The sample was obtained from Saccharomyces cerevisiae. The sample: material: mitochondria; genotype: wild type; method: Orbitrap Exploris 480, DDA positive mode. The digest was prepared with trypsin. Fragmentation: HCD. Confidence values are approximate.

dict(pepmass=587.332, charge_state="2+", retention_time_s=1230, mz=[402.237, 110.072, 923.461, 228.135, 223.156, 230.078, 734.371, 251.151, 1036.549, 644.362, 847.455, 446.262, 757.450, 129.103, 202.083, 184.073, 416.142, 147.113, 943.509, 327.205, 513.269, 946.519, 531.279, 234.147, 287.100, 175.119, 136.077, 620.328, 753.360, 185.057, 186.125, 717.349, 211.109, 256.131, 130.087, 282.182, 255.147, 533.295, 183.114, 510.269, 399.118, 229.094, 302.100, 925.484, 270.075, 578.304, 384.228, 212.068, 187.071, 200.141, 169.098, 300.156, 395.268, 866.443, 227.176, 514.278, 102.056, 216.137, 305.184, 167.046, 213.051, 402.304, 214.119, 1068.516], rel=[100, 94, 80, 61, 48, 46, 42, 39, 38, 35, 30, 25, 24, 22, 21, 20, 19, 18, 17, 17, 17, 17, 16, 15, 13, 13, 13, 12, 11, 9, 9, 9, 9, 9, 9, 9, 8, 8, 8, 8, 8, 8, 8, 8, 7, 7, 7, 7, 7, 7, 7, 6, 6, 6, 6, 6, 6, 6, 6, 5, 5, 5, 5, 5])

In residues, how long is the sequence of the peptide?
The peptide is 11 residues long.

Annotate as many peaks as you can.
129.103 y1-H2O
130.087 y1-NH3
147.113 y1
200.141 a2
211.109 b2-NH3
228.135 b2
300.156 int PTT
327.205 b3
446.262 y4
533.295 y5
620.328 y6
717.349 y7-NH3
734.371 y7
847.455 y8
946.519 y9

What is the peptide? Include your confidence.
LNVINSSPTTK, probability 99%
Probably mixed in: NDGEILEPASK (2+), giving b2 230.078, y2 234.147, b3 287.100, y3 305.184, y4 402.237, b4 416.142, y5 531.279, y6 644.362, y7 757.450, y9 943.509